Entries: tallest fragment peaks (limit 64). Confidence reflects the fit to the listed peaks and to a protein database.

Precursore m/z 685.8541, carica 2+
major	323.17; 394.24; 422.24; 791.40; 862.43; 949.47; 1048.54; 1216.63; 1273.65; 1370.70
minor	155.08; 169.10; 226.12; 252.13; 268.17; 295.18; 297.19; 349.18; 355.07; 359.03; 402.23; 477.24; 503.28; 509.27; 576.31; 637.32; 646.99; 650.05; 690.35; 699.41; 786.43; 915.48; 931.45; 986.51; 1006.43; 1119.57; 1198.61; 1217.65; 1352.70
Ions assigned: 949.47 (y_10); 1370.70 (precursor); 1048.54 (y_11); 1216.63 (y_13); 862.43 (y_9); 323.17 (b_4); 791.40 (y_8); 422.24 (b_5); 394.24 (a_5); 1273.65 (y_14); 477.24 (y_5); 1119.57 (y_12); 690.35 (y_7); 295.18 (a_4); 169.10 (int(PA)); 155.08 (b_2); 1198.61 (y_13-H2O); 931.45 (y_10-H2O); 226.12 (int(GPA)); 268.17 (int(PAV)); 576.31 (y_6); 509.27 (b_6); 252.13 (b_3); 637.32 (y_14++); 349.18 (y_3)
Interpretation: PGPAVSATNVGASSR
Confidence: 99%
Calculated mass: 1369.6950 Da | Matched intensity: 92% | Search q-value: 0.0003 | From protein: Protein transport protein Sec61 subunit beta (LOC113059847, A0A6P6LI42) | Order not fixed by the main ion series: G11-A12, S13-R15

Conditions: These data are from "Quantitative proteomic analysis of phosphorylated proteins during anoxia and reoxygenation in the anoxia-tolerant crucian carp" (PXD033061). Sample origin: Carassius carassius. Sample details: material: brain; extract: phosphopeptides (TiO2 enrichment). For digestion, trypsin was used. MS instrument: Q Exactive.